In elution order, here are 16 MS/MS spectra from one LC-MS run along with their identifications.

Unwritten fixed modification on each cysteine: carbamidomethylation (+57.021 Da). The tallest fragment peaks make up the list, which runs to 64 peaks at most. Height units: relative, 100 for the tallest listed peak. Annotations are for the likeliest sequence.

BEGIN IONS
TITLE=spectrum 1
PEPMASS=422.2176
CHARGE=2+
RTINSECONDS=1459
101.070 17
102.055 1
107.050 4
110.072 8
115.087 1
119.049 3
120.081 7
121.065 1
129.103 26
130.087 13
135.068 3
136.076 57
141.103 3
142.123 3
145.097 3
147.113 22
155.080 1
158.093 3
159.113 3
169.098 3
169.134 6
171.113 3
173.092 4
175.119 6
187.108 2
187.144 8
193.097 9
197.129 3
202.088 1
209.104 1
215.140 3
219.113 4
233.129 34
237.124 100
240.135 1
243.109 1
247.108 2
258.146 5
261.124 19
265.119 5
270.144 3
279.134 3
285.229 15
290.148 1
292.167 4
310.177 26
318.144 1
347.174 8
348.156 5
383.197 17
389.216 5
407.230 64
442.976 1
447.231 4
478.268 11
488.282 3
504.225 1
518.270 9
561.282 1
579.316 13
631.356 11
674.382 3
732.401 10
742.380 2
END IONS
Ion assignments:
mz,ion
147.113,y(1) +K
310.177,y(2) +Y
407.230,y(3) +P
478.268,y(4) +A
579.316,y(5) +T
742.380,y(6) +Y
265.119,b(2) +TY
129.103,y(1)-H2O
130.087,y(1)-NH3
292.167,y(2)-H2O
247.108,b(2)-H2O
348.156,b(3)-H2O
237.124,a(2)
141.103,int(AP-CO)
145.097,int(TA-CO)
155.080,int(TA-H2O)
169.098,int(AP)
173.092,int(TA)
233.129,int(PY-CO)
261.124,int(PY)
270.144,int(TAP)
136.076,Imm-Y
Best match: TYTAPYK
Conf.: 0.99
Molecular formula: C40H58N8O12
Backbone bonds with an ion: 6 of 6
Apparently also in the isolation window: GLSVVNQK, charge 2, m/z 422.75; its peaks: b(2) 171.113, b(3) 258.146, y(3) 389.216, y(4) 488.282, y(6) 674.382

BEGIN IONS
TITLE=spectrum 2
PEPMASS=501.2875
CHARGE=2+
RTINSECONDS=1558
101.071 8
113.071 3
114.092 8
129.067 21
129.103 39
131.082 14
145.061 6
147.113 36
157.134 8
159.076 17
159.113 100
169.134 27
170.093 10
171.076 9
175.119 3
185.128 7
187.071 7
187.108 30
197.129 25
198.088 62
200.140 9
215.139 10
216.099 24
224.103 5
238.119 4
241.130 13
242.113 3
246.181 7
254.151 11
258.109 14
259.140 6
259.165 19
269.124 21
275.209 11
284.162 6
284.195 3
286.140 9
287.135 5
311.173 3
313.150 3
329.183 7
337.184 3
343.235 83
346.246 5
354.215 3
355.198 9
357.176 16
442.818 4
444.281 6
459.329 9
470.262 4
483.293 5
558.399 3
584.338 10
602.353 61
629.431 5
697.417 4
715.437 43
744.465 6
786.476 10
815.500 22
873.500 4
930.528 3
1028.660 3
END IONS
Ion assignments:
mz,ion
147.113,y(1) +K
246.181,y(2) +V
343.235,y(3) +P
444.281,y(4) +T
602.353,y(6) +TG
715.437,y(7) +L
786.476,y(8) +A
873.500,y(9) +S
930.528,y(10) +G
129.067,b(2) +AG
216.099,b(3) +S
287.135,b(4) +A
129.103,y(1)-H2O
483.293,y(5)-H2O
584.338,y(6)-H2O
198.088,b(3)-H2O
269.124,b(4)-H2O
101.071,a(2)
259.140,a(4)
131.082,int(SA-CO)
145.061,int(GS)
157.134,int(AL-CO)
159.076,int(SA)
169.134,int(PV-CO)
185.128,int(AL)
197.129,int(PV)
215.139,int(LT)
329.183,int(GSAL)
355.198,int(GTPV)
357.176,int(TGTP)
Best match: AGSALTGTPVK
Conf.: 0.99
Molecular formula: C43H76N12O15
Backbone bonds with an ion: 9 of 10
Apparently also in the isolation window: SVADAVIAKK, charge 2, m/z 501.31; its peaks: b(2) 187.108, y(2) 275.209, y(3) 346.246, y(4) 459.329, y(5) 558.399, y(7) 744.465, y(8) 815.500

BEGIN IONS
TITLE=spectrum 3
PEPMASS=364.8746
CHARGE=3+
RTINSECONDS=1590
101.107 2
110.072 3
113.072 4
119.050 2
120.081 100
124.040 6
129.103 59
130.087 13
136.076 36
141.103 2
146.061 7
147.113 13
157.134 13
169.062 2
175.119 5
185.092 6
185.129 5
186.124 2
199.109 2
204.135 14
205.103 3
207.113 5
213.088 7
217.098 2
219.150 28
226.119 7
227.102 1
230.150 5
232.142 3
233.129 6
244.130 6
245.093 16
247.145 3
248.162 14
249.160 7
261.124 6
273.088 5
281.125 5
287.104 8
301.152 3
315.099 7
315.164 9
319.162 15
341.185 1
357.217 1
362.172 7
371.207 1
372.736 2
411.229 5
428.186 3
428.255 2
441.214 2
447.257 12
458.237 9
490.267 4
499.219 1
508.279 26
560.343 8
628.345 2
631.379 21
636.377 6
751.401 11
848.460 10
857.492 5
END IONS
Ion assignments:
mz,ion
147.113,y(1) +K
204.135,y(2) +G
319.162,y(3) +D
447.257,y(4) +K
560.343,y(5) +I
631.379,y(6) +A
372.736,y(7)²⁺ +I
129.103,y(1)-H2O
130.087,y(1)-NH3
186.124,y(2)-H2O
301.152,y(3)-H2O
169.062,b(2)-NH3
628.345,b(6)-H2O
357.217,int(IKD)
428.255,int(AIKD)
101.107,Imm-K
136.076,Imm-Y
Best match: NAYIAIKDGK
Conf.: 0.95
Molecular formula: C49H81N13O15
Backbone bonds with an ion: 7 of 9
Apparently also in the isolation window: VFPDKPYTK, charge 3, m/z 365.54; its peaks: b(2) 247.145, y(2) 248.162, y(3) 411.229, y(4) 508.279, y(5) 636.377, y(6) 751.401

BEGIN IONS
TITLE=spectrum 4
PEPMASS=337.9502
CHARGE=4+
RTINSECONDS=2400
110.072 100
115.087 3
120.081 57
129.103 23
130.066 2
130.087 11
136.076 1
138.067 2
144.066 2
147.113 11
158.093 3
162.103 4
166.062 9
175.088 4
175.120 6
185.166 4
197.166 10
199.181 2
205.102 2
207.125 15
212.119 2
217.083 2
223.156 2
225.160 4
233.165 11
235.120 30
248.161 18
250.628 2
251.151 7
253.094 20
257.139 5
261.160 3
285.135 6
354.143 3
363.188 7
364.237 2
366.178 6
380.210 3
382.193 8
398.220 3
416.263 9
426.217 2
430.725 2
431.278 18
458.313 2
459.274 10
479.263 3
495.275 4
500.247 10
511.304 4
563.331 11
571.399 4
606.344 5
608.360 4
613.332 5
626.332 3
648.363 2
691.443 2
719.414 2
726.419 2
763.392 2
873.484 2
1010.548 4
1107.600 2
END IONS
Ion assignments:
mz,ion
147.113,y(1) +K
248.161,y(2) +T
363.188,y(3) +D
500.247,y(4) +H
250.628,y(4)²⁺
613.332,y(5) +L
726.419,y(6) +L
873.484,y(7) +F
1010.548,y(8) +H
1107.600,y(9) +P
129.103,y(1)-H2O
130.087,y(1)-NH3
225.160,b(2)-NH3
459.274,b(4)-NH3
606.344,b(5)-NH3
416.263,b(7)-H2O²⁺
207.125,int(PH-CO)
217.083,int(DT)
223.156,int(LH-CO)
233.165,int(FL-CO)
235.120,int(PH)
251.151,int(LH)
253.094,int(HD)
257.139,int(HF-CO)
261.160,int(FL)
285.135,int(HF)
354.143,int(HDT)
364.237,int(LLH)
366.178,int(LHD)
398.220,int(HFL)
479.263,int(LLHD)
495.275,int(IPHF)
511.304,int(HFLL)
608.360,int(PHFLL)
110.072,Imm-H
120.081,Imm-F
Best match: KIPHFLLHDTK
Conf.: 0.99
Molecular formula: C64H101N17O15
Backbone bonds with an ion: 9 of 10

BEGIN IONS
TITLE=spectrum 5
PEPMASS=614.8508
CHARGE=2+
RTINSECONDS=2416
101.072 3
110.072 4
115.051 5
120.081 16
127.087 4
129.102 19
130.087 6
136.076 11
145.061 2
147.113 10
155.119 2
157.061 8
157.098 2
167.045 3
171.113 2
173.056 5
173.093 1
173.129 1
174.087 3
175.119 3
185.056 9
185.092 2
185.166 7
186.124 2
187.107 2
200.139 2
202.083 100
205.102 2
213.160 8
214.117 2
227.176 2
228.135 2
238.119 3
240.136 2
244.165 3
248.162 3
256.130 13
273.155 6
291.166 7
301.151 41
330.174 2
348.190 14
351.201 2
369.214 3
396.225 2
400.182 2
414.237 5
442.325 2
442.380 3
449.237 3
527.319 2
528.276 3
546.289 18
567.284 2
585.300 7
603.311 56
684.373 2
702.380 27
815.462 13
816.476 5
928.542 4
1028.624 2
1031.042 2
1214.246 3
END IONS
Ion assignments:
mz,ion
147.113,y(1) +K
291.166,y(3) +SG
348.190,y(4) +G
449.237,y(5) +T
546.289,y(6) +P
603.311,y(7) +G
702.380,y(8) +V
815.462,y(9) +L
928.542,y(10) +L
202.083,b(2) +SN
301.151,b(3) +V
414.237,b(4) +L
527.319,b(5) +L
129.102,y(1)-H2O
130.087,y(1)-NH3
186.124,y(2)-H2O
187.107,y(2)-NH3
330.174,y(4)-H2O
528.276,y(6)-H2O
585.300,y(7)-H2O
684.373,y(8)-H2O
185.056,b(2)-NH3
396.225,b(4)-H2O
174.087,a(2)
273.155,a(3)
145.061,int(GS)
157.098,int(VG)
185.166,int(VL-CO)
213.160,int(VL)
214.117,int(NV)
227.176,int(LL)
238.119,int(GPT-H2O)
256.130,int(GPT)
400.182,int(PTGSG)
Best match: SNVLLVGPTGSGK
Conf.: 0.99
Molecular formula: C53H93N15O18
Backbone bonds with an ion: 10 of 12

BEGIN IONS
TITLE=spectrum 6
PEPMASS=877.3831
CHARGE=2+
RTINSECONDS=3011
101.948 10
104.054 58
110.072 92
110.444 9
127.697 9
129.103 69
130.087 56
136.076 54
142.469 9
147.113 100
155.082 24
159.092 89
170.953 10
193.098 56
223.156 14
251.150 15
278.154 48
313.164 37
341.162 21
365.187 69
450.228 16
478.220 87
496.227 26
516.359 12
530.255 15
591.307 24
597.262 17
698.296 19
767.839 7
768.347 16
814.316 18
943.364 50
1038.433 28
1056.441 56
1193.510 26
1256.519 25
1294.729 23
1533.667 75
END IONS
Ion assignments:
mz,ion
147.113,y(1) +K
278.154,y(2) +M
365.187,y(3) +S
496.227,y(4) +M
814.316,y(7) +CSA
943.364,y(8) +E
1056.441,y(9) +I
1193.510,y(10) +H
597.262,y(10)²⁺
1533.667,y(13) +PGW
698.296,b(6)
129.103,y(1)-H2O
130.087,y(1)-NH3
478.220,y(4)-H2O
1038.433,y(9)-H2O
193.098,a(2)
155.082,int(PG)
223.156,int(HI-CO)
251.150,int(HI)
341.162,int(PGW)
591.307,int(PGWHI)
104.054,Imm-M
110.072,Imm-H
136.076,Imm-Y
159.092,Imm-W
Best match: GYPGWHIECSAMSMK
Conf.: 0.99
Molecular formula: C76H112N20O22S3
Backbone bonds with an ion: 9 of 14

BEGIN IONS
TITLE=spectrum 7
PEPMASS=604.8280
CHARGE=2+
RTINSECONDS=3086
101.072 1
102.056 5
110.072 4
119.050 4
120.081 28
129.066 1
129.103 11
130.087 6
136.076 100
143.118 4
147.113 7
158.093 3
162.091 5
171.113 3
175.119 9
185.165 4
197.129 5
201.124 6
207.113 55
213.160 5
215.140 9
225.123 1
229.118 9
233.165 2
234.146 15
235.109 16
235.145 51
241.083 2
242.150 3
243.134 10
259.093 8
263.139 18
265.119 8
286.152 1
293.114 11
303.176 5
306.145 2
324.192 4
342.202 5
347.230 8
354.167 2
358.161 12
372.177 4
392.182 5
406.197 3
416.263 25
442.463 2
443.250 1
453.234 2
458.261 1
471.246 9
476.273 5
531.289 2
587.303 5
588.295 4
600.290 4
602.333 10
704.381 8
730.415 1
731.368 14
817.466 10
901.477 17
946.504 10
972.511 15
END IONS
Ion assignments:
mz,ion
147.113,y(1) +K
234.146,y(2) +S
347.230,y(3) +I
476.273,y(4) +E
704.381,y(6) +VE
817.466,y(7) +L
946.504,y(8) +E
263.139,b(2) +VY
392.182,b(3) +E
129.103,y(1)-H2O
130.087,y(1)-NH3
458.261,y(4)-H2O
587.303,y(5)-H2O
235.145,a(2)
185.165,int(LV-CO)
201.124,int(IS)
213.160,int(LV)
215.140,int(EL-CO)
225.123,int(EL-H2O)
229.118,int(VE)
241.083,int(EE-H2O)
243.134,int(EL)
259.093,int(EE)
265.119,int(YE-CO)
293.114,int(YE)
324.192,int(ELV-H2O)
342.202,int(ELV)
354.167,int(EEI-H2O)
358.161,int(VEE)
372.177,int(EEI)
406.197,int(YEL)
471.246,int(ELVE)
102.056,Imm-E
136.076,Imm-Y
Best match: VYELVEEISK
Conf.: 0.99
Molecular formula: C55H89N11O19
Backbone bonds with an ion: 7 of 9
Apparently also in the isolation window: SFAGLEADIGAR, charge 2, m/z 603.81; its peaks: y(1) 175.119, b(2) 235.109, y(3) 303.176, b(3) 306.145, y(4) 416.263, y(5) 531.289, y(7) 731.368, y(9) 901.477, y(10) 972.511

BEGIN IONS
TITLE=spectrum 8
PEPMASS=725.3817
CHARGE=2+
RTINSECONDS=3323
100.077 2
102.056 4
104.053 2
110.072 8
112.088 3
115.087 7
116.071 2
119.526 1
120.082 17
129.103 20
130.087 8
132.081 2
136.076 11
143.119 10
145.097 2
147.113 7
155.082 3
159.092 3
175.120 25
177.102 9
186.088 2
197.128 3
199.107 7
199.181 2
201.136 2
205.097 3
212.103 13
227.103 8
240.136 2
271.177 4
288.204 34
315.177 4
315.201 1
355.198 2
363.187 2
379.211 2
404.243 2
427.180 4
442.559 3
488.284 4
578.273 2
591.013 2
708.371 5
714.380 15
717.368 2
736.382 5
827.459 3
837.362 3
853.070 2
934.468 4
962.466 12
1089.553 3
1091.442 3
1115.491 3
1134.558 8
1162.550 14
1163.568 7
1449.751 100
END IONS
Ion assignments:
mz,ion
175.120,y(1) +R
288.204,y(2) +I
488.284,y(4) +AE
714.380,y(6) +PE
827.459,y(7) +L
1089.553,y(9) +DF
205.097,b(2) +GF
736.382,b(6)
962.466,b(8) +PE
1162.550,b(10) +AE
271.177,y(2)-NH3
177.102,a(2)
1134.558,a(10)
1449.751,precursor
427.180,int(PEAE)
102.056,Imm-E
112.088,Imm-R-NH3
120.082,Imm-F
Best match: GFRDFLPEAEIR
Conf.: 0.99
Molecular formula: C66H100N18O19
Backbone bonds with an ion: 7 of 11

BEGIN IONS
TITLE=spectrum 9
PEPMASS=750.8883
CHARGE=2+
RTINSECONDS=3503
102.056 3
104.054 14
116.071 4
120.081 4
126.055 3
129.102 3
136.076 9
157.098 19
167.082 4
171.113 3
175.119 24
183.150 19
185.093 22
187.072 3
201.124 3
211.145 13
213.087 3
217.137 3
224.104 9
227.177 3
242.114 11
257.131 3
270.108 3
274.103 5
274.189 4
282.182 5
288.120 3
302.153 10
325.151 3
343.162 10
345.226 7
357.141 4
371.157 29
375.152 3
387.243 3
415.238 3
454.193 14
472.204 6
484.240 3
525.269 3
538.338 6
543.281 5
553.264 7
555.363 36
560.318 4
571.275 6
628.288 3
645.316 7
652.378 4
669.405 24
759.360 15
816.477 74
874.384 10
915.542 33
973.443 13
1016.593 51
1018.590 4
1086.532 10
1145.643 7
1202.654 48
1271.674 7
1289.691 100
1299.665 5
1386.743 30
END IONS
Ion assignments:
mz,ion
175.119,y(1) +R
645.316,y(5)
759.360,y(6) +N
874.384,y(7) +D
973.443,y(8) +V
1086.532,y(9) +L
171.113,b(2) +LG
302.153,b(3) +M
415.238,b(4) +I
628.288,y(5)-NH3
387.243,a(4)
104.054,Imm-M
Best match: LGMILVDNPMQNR
Conf.: 0.90
Molecular formula: C63H109N19O19S2
Backbone bonds with an ion: 8 of 12
Apparently also in the isolation window: IPSGETVFNPLAVR, charge 2, m/z 750.42; its peaks: b(2) 211.145, y(2) 274.189, y(3) 345.226, b(5) 484.240, y(5) 555.363, y(6) 669.405, y(7) 816.477, y(8) 915.542, y(9) 1016.593, y(11) 1202.654, y(12) 1289.691, y(13) 1386.743

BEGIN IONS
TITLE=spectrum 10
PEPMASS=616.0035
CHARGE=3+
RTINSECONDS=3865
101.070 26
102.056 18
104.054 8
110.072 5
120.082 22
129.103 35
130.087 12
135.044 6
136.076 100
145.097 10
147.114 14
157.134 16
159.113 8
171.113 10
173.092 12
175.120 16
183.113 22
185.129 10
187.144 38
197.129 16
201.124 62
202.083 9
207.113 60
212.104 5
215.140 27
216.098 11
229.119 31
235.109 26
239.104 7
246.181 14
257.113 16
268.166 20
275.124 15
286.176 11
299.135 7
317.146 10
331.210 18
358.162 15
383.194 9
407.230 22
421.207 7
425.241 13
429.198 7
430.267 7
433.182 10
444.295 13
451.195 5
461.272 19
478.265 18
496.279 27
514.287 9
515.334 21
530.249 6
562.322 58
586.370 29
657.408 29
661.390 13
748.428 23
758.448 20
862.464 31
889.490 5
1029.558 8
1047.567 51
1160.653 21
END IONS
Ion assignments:
mz,ion
147.114,y(1) +K
246.181,y(2) +V
461.272,y(4) +SQ
562.322,y(5) +T
661.390,y(6) +V
748.428,y(7) +S
862.464,y(8) +N
229.119,b(2) +EV
514.287,b(5) +LTA
129.103,y(1)-H2O
130.087,y(1)-NH3
425.241,b(4)-H2O
496.279,b(5)-H2O
102.056,a(1)
201.124,a(2)
268.166,int(LTA-H2O)
286.176,int(LTA)
299.135,int(TSQ-H2O)
317.146,int(TSQ)
358.162,int(IED)
429.198,int(AIED)
101.070,Imm-Q
Best match: EVLTAIEDINSVTSQVK
Conf.: 0.99
Molecular formula: C79H136N20O30
Backbone bonds with an ion: 9 of 16

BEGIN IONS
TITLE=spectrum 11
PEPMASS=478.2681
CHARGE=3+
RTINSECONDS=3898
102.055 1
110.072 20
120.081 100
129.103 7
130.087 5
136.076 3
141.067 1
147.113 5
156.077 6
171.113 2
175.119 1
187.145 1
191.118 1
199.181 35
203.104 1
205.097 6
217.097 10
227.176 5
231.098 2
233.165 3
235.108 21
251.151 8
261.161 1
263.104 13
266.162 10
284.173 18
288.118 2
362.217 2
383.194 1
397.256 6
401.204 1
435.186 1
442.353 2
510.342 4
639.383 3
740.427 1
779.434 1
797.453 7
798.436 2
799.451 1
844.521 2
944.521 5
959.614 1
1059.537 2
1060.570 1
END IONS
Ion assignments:
mz,ion
147.113,y(1) +K
284.173,y(2) +H
397.256,y(3) +L
510.342,y(4) +I
639.383,y(5) +E
740.427,y(6) +T
797.453,y(7) +G
944.521,y(8) +F
1059.537,y(9) +D
227.176,b(2) +LI
129.103,y(1)-H2O
130.087,y(1)-NH3
266.162,y(2)-H2O
779.434,y(7)-H2O
199.181,a(2)
203.104,int(TE-CO)
205.097,int(FG)
231.098,int(TE)
233.165,int(IF-CO)
235.108,int(FD-CO)
251.151,int(LH)
261.161,int(IF)
263.104,int(FD)
288.118,int(GTE)
401.204,int(GTEI)
435.186,int(FGTE)
102.055,Imm-E
110.072,Imm-H
120.081,Imm-F
Best match: LIFDFGTEILHK
Conf.: 0.99
Molecular formula: C69H105N15O18
Backbone bonds with an ion: 10 of 11

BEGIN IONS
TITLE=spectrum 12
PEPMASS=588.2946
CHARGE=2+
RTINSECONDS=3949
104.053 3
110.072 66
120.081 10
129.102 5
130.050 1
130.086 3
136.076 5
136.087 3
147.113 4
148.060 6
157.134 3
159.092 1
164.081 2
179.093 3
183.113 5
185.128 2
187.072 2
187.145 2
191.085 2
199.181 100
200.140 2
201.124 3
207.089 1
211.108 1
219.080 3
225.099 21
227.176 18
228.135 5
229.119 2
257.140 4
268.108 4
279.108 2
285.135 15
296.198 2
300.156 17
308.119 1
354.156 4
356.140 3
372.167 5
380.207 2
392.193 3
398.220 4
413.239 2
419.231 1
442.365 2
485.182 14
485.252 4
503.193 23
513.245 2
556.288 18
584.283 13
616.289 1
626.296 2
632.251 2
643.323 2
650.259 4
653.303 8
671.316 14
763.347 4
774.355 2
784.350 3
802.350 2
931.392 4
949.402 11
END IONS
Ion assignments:
mz,ion
148.060,y(1) +E
503.193,y(4) +HSM
650.259,y(5) +F
763.347,y(6) +L
949.402,y(8) +AD
227.176,b(2) +LI
413.239,b(4) +AD
130.050,y(1)-H2O
485.182,y(4)-H2O
632.251,y(5)-H2O
931.392,y(8)-H2O
199.181,a(2)
157.134,int(IA-CO)
185.128,int(IA)
187.072,int(AD)
191.085,int(SM-CO)
201.124,int(DL-CO)
207.089,int(HS-H2O)
219.080,int(SM)
225.099,int(HS)
229.119,int(DL)
257.140,int(FH-CO)
285.135,int(FH)
300.156,int(IAD)
354.156,int(FHS-H2O)
356.140,int(HSM)
372.167,int(FHS)
398.220,int(LFH)
485.252,int(LFHS)
513.245,int(DLFH)
104.053,Imm-M
110.072,Imm-H
120.081,Imm-F
Best match: LIADLFHSME
Conf.: 0.99
Molecular formula: C53H82N12O16S
Backbone bonds with an ion: 5 of 9

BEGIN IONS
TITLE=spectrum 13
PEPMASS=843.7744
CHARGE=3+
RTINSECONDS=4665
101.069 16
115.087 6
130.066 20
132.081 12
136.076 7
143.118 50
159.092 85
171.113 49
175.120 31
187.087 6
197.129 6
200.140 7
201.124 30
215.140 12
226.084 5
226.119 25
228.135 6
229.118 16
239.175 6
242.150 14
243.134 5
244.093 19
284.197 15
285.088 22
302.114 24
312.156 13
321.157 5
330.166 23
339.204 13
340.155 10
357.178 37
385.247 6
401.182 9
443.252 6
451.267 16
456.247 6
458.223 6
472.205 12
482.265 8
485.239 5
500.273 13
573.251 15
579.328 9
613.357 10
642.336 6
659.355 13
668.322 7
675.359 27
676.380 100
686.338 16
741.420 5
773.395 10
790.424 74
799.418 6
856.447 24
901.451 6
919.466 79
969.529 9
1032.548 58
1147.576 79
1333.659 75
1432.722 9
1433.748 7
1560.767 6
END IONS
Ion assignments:
mz,ion
175.120,y(1) +R
451.267,y(3) +LY
579.328,y(4) +Q
676.380,y(5) +P
790.424,y(6) +N
919.466,y(7) +E
1032.548,y(8) +I
1147.576,y(9) +D
1333.659,y(10) +W
1432.722,y(11) +V
171.113,b(2) +AV
284.197,b(3) +L
385.247,b(4) +T
500.273,b(5) +D
613.357,b(6) +L
741.420,b(7) +Q
856.447,b(8) +D
969.529,b(9) +I
321.157,y(2)-NH3
659.355,y(5)-NH3
773.395,y(6)-NH3
901.451,y(7)-H2O
482.265,b(5)-H2O
143.118,a(2)
197.129,int(LT-H2O)
200.140,int(QV-CO)
201.124,int(DL-CO)
215.140,int(LT)
226.119,int(PQ)
228.135,int(QV)
229.118,int(DL)
242.150,int(LQ)
243.134,int(IE)
244.093,int(QD)
302.114,int(WD)
312.156,int(LTD-H2O)
330.166,int(LTD)
339.204,int(PQL)
357.178,int(DLQ)
401.182,int(VWD)
443.252,int(LTDL)
456.247,int(DIQV)
458.223,int(TDLQ)
472.205,int(DLQD)
485.239,int(QDIQ)
136.076,Imm-Y
159.092,Imm-W
Best match: AVLTDLQDIQVWDIENPQLYR
Conf.: 0.99
Molecular formula: C114H177N29O36
Backbone bonds with an ion: 18 of 20

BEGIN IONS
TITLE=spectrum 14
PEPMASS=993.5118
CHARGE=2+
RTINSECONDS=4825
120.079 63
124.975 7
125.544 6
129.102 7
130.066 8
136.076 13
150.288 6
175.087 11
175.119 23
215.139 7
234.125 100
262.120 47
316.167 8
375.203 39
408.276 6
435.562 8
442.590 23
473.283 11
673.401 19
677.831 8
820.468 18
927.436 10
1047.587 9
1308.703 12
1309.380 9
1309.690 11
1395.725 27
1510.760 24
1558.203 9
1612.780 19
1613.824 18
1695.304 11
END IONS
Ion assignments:
mz,ion
175.119,y(1) +R
473.283,y(4) +ANL
673.401,y(6) +SL
820.468,y(7) +F
1047.587,y(9) +QV
1308.703,y(12) +GGF
1395.725,y(13) +S
1510.760,y(14) +D
262.120,b(2) +NF
375.203,b(3) +L
234.125,a(2)
215.139,int(LT)
120.079,Imm-F
Best match: NFLTDSGGFQVFSLANLR
Conf.: 0.99
Molecular formula: C90H136N24O27
Backbone bonds with an ion: 10 of 17

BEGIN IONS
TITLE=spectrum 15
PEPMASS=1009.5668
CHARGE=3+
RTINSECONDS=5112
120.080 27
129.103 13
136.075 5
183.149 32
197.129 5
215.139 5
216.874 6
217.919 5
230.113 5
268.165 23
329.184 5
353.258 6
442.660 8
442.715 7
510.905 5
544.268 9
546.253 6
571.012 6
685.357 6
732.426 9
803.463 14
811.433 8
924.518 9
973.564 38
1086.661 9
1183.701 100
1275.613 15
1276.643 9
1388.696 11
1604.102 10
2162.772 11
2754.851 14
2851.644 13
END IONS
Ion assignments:
mz,ion
732.426,y(7)
803.463,y(8) +A
973.564,y(10) +GL
1086.661,y(11) +I
1183.701,y(12) +P
546.253,b(11)²⁺
1275.613,b(13) +LA
1388.696,b(14) +I
129.103,y(1)-H2O
685.357,b(7)-H2O
197.129,int(LT-H2O)
215.139,int(LT)
230.113,int(TAG)
268.165,int(GIP)
120.080,Imm-F
Best match: AKDAGFLTDGDLAILTAGIPIGLAGSTNILK
Conf.: 0.90
Molecular formula: C136H228N34O43
Backbone bonds with an ion: 8 of 30

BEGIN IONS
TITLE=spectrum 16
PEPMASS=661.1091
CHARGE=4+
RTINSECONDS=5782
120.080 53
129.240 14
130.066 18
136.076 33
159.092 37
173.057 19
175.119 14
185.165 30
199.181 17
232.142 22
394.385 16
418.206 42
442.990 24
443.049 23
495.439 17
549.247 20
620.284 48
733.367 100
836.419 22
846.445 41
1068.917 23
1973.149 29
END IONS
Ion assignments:
mz,ion
175.119,y(1) +R
232.142,y(2) +G
418.206,y(4) +GE
549.247,y(5) +M
620.284,y(6) +A
733.367,y(7) +L
846.445,y(8) +I
173.057,int(GD)
159.092,Imm-W
Best match: TSLPAVWAGGDIVLGASTVILAMGEGR
Conf.: 0.90
Molecular formula: C117H193N31O36S
Backbone bonds with an ion: 7 of 26

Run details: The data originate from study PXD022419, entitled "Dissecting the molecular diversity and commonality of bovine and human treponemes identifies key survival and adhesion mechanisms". Experimental condition: material: cell pellet. Digestion protease: trypsin. Instrument used: Q Exactive.